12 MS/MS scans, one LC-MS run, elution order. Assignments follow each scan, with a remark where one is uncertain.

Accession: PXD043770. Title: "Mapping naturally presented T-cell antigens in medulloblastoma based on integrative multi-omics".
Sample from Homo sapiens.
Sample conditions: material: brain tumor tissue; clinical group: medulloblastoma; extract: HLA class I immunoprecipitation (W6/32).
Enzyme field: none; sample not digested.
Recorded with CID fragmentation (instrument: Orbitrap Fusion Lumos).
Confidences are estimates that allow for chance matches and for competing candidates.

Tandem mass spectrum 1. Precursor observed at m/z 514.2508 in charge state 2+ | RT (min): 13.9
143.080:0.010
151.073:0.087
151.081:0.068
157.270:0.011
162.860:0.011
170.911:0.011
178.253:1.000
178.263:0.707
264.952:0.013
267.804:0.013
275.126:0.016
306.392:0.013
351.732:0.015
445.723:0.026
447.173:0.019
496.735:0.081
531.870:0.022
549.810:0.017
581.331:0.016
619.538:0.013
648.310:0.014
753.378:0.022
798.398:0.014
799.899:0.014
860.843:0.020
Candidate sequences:
- HHGDTKVAY (0.90)
Peaks accounted for:
y8++	445.723
y7	753.378
b4	447.173
y5	581.331
b2	275.126

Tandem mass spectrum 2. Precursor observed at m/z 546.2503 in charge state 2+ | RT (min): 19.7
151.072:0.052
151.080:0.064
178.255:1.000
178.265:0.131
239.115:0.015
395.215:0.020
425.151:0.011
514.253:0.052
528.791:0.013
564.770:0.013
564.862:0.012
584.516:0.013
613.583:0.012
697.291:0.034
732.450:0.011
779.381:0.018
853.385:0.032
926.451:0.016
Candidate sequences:
- THRPTGEFM(+15.99) (0.90)
Peaks accounted for:
p-CH4SO++	514.253
y6	697.291
y7	853.385
b3	395.215
b7	779.381
b8	926.451
b2	239.115

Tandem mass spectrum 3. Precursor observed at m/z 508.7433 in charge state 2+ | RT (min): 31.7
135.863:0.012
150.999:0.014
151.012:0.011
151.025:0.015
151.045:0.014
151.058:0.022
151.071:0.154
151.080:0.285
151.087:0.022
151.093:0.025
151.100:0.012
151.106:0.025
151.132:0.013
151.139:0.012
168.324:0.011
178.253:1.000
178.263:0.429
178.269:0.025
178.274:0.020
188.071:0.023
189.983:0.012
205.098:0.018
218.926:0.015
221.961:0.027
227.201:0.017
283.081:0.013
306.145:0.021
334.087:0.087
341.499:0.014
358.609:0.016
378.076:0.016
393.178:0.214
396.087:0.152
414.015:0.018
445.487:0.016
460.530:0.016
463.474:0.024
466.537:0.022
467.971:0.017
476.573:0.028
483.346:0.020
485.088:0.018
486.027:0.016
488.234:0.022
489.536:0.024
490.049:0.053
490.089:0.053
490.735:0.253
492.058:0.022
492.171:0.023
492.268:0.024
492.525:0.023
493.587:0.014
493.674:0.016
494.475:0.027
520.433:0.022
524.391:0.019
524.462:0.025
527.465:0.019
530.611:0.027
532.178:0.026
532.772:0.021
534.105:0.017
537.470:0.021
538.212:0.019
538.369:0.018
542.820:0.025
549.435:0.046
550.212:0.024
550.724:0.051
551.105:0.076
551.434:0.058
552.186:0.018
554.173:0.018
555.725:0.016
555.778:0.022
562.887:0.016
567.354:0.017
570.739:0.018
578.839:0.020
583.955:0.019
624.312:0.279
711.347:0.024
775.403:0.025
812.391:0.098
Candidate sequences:
- HTQTGVSTW (0.85)
- none of these (0.15)
Peaks accounted for:
b6	624.312
y3	393.178
b8	812.391
b7	711.347
y2	306.145
y1	205.098

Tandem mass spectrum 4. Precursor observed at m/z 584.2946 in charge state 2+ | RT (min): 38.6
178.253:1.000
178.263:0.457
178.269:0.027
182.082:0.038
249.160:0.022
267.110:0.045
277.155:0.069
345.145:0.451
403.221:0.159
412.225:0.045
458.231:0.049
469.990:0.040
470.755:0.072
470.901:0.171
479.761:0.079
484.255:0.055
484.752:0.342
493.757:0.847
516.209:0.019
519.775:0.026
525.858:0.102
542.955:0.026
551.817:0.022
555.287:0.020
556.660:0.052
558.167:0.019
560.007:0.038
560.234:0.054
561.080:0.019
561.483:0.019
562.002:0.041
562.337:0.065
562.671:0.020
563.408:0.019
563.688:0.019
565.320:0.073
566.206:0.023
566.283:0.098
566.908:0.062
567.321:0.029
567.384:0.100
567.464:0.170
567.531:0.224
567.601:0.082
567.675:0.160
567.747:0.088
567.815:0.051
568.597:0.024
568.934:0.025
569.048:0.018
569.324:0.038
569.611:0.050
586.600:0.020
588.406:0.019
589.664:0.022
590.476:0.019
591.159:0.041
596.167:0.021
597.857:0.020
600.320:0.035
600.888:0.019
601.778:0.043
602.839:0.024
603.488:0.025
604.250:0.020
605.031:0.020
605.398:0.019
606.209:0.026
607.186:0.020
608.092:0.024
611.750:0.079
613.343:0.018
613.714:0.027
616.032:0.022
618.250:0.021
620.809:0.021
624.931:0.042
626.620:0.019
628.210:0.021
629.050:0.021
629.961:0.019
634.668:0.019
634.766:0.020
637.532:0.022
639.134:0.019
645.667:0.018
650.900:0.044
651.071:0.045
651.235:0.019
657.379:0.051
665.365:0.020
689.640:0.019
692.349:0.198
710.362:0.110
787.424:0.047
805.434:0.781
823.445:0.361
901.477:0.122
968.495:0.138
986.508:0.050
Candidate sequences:
- EHSRSILYY (0.95)
Peaks accounted for:
b8++	493.757
b7-H2O	805.434
y2	345.145
b7	823.445
b8-H2O++	484.752
b6-H2O	692.349
b7-H2O++	403.221
b8-H2O	968.495
y7	901.477
b6	710.362
int LY	277.155
b8	986.508
y3	458.231
b7++	412.225
b2	267.110
y1	182.082
y8++	519.775
int LY-CO	249.160

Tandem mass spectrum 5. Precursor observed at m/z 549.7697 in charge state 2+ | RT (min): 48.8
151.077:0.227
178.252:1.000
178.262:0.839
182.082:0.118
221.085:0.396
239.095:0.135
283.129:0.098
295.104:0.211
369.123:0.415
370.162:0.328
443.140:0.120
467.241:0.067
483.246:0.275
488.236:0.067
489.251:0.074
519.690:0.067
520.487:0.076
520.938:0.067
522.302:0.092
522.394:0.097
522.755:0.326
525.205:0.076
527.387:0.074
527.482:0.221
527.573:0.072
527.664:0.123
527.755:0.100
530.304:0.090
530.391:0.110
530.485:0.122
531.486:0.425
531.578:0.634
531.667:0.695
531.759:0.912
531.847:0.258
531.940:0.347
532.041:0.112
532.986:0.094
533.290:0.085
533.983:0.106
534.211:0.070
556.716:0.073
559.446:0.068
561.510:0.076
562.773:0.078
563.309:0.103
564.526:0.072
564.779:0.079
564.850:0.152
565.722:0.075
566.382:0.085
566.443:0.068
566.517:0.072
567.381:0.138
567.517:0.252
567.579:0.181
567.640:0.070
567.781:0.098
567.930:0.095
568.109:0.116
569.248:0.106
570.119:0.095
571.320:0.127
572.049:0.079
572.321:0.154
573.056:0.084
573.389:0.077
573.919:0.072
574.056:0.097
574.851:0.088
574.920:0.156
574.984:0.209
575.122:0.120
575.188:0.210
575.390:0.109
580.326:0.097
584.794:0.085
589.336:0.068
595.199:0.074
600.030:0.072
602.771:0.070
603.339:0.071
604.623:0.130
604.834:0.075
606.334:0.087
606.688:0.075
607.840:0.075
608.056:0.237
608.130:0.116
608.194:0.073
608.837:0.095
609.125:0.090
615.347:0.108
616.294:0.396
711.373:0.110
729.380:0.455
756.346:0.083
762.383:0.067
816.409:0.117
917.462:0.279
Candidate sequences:
- EISSAQISTY (0.90)
Peaks accounted for:
b7	729.380
b6	616.294
y3	370.162
b9	917.462
y4	483.246
y1	182.082
b8	816.409
b7-H2O	711.373
y2	283.129
b5	488.236

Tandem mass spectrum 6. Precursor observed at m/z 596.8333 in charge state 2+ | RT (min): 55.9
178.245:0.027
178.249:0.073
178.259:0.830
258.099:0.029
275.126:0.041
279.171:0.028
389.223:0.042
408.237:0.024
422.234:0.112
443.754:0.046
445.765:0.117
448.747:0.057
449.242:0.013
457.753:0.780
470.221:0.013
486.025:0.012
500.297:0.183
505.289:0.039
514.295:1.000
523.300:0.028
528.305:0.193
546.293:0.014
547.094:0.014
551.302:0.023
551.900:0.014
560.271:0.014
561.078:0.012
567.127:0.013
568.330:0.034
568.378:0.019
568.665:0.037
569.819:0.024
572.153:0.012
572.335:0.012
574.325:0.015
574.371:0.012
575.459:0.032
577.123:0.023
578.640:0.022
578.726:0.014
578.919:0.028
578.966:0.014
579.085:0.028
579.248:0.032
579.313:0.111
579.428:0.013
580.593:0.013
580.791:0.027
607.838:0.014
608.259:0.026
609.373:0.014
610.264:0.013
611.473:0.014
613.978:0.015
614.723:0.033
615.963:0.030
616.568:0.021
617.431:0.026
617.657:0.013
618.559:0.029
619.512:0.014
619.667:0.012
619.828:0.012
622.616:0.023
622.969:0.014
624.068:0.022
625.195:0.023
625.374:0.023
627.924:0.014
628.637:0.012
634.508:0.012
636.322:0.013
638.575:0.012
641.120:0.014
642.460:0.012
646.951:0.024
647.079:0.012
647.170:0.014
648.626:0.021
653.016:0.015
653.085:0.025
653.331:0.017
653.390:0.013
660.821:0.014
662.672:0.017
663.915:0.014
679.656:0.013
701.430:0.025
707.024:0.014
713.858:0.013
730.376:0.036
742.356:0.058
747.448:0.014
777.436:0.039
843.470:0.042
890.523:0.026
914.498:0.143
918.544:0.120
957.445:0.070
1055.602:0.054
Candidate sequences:
- HHREGLLAIF (0.99)
Peaks accounted for:
b9++	514.295
b8++	457.753
y9++	528.305
b8	914.498
y8	918.544
b7++	422.234
b8-H2O++	448.747
y9	1055.602
b2	275.126
b9-H2O++	505.289
b6	730.376
y2	279.171
b4	560.271
b8-NH3++	449.242

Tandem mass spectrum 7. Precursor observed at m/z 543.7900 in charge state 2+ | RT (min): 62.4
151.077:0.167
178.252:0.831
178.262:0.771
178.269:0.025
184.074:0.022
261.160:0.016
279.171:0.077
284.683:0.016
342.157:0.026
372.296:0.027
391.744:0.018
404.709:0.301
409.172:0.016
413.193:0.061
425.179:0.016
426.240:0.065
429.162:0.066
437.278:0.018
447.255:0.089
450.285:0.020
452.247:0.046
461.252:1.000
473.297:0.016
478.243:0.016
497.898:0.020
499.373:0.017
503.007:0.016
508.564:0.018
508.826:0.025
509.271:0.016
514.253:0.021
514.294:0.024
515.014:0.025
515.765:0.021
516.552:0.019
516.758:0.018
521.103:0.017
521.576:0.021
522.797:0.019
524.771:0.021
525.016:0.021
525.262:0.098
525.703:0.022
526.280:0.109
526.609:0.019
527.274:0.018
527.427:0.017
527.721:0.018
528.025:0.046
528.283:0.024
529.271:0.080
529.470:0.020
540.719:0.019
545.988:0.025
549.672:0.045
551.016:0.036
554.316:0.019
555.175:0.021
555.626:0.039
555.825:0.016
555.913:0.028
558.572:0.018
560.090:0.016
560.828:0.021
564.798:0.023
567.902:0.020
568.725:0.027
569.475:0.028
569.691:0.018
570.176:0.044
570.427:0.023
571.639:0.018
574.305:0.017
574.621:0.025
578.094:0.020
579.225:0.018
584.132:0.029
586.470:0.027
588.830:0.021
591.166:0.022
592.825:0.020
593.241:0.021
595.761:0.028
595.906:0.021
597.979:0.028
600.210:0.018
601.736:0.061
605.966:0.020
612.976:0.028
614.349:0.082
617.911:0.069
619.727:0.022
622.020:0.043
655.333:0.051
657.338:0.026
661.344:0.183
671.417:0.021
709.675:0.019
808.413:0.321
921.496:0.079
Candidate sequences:
- M(+15.99)FGLPVFLF (0.40)
- FAQARSFIF (0.15)
- HHSSVIFIF (0.05)
- none of these (0.40)
The fragments do not clearly separate these candidates.
Peaks accounted for for the leading candidate:
b7	808.413
b6	661.344
b8	921.496
y2	279.171
y3	426.240
y2-H2O	261.160

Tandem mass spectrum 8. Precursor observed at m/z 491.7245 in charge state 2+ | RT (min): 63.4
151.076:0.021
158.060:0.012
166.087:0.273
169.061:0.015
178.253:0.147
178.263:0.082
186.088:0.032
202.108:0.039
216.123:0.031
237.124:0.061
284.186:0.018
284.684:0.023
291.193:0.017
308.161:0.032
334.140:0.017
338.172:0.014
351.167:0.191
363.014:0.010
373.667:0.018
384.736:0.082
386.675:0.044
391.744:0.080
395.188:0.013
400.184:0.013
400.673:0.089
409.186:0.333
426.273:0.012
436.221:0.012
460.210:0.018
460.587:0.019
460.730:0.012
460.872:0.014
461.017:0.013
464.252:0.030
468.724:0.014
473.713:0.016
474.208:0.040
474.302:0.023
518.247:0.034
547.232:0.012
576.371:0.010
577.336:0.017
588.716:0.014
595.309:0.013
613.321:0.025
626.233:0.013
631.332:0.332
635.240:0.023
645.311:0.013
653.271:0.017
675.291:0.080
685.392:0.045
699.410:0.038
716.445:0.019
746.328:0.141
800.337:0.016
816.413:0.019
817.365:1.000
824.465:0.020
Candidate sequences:
- DHFFQAAF (0.99)
Peaks accounted for:
b7	817.365
b7++	409.186
y1	166.087
b6	746.328
b7-NH3++	400.673
b5	675.291
y2	237.124
y3	308.161
b6++	373.667
b7-NH3	800.337
b7-H2O++	400.184
b4	547.232
y4	436.221

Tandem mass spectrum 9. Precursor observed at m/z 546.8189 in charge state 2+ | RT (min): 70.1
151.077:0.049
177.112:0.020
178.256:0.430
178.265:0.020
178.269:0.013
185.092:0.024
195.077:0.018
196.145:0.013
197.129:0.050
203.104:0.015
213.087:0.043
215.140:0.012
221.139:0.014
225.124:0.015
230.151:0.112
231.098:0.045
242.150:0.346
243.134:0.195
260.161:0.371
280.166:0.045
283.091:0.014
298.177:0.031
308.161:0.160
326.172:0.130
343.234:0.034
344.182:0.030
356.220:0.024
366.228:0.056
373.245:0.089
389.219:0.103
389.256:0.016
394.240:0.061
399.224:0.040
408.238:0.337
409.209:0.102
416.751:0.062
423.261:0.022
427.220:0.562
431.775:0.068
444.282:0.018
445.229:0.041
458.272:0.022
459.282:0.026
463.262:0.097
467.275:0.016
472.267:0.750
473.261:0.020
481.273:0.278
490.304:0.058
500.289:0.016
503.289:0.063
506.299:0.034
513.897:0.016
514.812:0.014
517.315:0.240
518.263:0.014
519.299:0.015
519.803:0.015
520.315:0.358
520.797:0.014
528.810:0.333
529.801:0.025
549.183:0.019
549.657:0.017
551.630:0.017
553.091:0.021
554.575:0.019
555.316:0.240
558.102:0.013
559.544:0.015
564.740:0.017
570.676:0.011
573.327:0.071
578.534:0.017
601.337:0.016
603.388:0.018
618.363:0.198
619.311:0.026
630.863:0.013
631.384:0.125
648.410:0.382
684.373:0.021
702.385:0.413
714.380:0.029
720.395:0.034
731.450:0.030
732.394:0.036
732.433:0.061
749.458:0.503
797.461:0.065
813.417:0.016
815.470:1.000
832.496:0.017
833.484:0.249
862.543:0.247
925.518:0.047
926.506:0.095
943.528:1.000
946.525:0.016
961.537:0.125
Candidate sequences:
- ETITKFLQL (0.99)
Peaks accounted for:
b7-H2O	815.470
b8-H2O	943.528
b8-H2O++	472.267
b4-H2O	427.220
y6	749.458
b6-H2O	702.385
y5	648.410
y2	260.161
y4	520.315
y2-H2O	242.150
b7-H2O++	408.238
b8++	481.273
b7	833.484
y7	862.543
b5-H2O	555.316
int KFLQ	517.315
y2-NH3	243.134
b3-H2O	326.172
b8	961.537
y5-NH3	631.384
int TK	230.151
int FLQ	389.219
y3	373.245
b5	573.327
y7++	431.775
y4-NH3	503.289
y6-NH3	732.433
int ITKF	490.304
y6-H2O++	366.228
int TI-H2O	197.129
b2	231.098
b2-H2O	213.087
b4	445.229
int ITK	343.234
b6	720.395
y6-H2O	731.450
b3	344.182
y3-NH3	356.220
y7-NH3++	423.261
int TITK	444.282
int KFL	389.256
a2	203.104
int TI	215.140

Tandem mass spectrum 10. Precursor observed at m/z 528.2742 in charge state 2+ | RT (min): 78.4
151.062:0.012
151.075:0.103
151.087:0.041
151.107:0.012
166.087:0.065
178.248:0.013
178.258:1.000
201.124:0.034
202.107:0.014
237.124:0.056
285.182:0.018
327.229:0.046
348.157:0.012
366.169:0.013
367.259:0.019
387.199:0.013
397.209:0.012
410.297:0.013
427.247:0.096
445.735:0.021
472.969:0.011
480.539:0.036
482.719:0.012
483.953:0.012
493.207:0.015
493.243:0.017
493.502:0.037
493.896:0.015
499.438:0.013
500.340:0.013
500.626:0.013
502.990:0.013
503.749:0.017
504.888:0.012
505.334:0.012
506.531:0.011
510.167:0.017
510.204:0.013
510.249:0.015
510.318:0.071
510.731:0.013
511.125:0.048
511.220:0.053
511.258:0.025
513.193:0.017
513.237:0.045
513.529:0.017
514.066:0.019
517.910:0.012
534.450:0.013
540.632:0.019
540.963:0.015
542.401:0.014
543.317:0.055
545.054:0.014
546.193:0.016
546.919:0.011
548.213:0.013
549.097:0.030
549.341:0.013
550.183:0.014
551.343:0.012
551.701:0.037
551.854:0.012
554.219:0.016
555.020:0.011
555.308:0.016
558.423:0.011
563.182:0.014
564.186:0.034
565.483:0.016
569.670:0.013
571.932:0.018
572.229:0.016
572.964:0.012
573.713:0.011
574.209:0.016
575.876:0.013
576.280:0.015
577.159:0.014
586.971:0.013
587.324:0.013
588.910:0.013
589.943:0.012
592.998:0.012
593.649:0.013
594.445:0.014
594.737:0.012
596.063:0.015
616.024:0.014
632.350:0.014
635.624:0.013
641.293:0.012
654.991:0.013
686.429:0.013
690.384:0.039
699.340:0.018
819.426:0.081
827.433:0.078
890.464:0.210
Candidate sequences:
- DIKSVFEAF (0.99)
Peaks accounted for:
b8	890.464
b7	819.426
y7	827.433
y1	166.087
y2	237.124
b5	543.317
y4	513.237
b6	690.384
a2	201.124
b8++	445.735
y6	699.340
y3	366.169
y3-H2O	348.157

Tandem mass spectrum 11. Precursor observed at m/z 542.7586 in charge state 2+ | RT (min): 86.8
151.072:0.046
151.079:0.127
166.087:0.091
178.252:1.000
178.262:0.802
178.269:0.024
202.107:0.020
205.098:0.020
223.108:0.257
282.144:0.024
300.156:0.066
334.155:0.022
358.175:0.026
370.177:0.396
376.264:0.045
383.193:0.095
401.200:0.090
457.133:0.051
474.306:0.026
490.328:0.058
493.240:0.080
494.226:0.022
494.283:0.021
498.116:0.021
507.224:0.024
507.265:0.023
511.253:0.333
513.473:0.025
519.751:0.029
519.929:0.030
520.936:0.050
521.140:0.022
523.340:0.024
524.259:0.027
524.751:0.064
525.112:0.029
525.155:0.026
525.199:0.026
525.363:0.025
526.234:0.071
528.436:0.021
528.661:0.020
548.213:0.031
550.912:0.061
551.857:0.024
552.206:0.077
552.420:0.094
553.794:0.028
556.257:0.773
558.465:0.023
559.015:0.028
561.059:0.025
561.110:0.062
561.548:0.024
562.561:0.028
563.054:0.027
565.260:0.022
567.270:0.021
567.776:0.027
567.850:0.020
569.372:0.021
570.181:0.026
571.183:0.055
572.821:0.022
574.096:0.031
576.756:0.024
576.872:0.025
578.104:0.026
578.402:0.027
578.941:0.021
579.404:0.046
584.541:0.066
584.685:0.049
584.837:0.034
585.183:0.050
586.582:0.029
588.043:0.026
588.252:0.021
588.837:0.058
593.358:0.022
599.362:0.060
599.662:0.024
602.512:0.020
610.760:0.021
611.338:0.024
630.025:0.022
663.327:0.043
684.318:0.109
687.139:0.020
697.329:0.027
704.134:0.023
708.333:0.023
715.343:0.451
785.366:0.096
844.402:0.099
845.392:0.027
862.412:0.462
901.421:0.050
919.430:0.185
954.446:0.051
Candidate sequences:
- EVATQWFGF (0.99)
Peaks accounted for:
y4	556.257
b7	862.412
b6	715.343
y3	370.177
b5-H2O	511.253
y2	223.108
b8	919.430
y5	684.318
b7-H2O	844.402
y6	785.366
b4-H2O	383.193
y1	166.087
b4	401.200
b3	300.156
b8-H2O	901.421
b7-NH3	845.392
b6-H2O	697.329
b3-H2O	282.144
int WF	334.155
y2-H2O	205.098

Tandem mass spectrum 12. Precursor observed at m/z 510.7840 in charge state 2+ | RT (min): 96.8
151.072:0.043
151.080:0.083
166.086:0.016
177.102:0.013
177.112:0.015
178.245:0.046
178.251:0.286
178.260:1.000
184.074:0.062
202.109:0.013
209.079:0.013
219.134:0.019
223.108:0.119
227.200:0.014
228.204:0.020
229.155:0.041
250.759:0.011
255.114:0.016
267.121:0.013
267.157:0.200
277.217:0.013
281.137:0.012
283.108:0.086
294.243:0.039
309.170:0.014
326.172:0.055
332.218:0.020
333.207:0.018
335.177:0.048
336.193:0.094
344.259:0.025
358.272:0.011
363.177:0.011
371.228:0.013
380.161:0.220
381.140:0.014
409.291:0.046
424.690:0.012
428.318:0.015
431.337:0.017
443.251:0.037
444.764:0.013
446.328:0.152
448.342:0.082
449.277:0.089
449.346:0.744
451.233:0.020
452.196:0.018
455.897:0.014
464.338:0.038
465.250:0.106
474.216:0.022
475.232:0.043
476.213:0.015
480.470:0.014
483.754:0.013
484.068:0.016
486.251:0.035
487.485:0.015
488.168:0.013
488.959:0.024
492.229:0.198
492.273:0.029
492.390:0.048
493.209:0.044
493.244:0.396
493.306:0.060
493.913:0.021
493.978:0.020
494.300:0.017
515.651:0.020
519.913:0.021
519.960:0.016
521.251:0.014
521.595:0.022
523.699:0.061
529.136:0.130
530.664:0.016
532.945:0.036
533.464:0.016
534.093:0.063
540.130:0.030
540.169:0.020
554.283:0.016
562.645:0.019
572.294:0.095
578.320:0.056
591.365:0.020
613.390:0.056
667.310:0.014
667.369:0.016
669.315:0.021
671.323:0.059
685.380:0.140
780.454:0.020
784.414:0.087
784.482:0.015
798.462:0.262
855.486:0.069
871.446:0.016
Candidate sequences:
- ETIVELIGF (0.99)
Peaks accounted for:
b7	798.462
b6	685.380
y2	223.108
b5	572.294
y3	336.193
y4	449.277
b8	855.486
y5	578.320
b3-H2O	326.172
b4	443.251
b7-H2O	780.454
y1	166.086
b6-H2O	667.369
b5-H2O	554.283